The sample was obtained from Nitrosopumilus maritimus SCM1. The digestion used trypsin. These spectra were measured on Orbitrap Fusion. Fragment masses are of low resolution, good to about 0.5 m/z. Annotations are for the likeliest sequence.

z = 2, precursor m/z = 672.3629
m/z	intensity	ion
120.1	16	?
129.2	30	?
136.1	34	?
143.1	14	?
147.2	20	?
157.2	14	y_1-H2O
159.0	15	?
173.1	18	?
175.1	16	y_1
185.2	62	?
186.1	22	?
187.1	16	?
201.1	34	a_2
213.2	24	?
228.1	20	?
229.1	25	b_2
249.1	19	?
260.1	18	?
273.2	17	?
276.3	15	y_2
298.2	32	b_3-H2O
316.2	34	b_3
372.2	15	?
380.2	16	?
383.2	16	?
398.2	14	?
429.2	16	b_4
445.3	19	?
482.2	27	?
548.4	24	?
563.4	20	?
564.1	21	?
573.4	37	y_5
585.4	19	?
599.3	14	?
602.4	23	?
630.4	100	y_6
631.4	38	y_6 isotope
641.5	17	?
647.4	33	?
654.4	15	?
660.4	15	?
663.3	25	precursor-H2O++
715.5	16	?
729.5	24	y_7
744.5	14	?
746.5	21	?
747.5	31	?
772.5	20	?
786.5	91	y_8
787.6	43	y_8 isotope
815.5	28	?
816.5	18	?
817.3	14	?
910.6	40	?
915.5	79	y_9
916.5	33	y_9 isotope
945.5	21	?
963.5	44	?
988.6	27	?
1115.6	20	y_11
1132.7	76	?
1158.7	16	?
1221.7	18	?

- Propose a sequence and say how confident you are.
  LDSLEGVGPVTTR - very strong

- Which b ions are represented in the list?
  b2, b3 and b4.

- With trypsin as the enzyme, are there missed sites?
  Count: 0.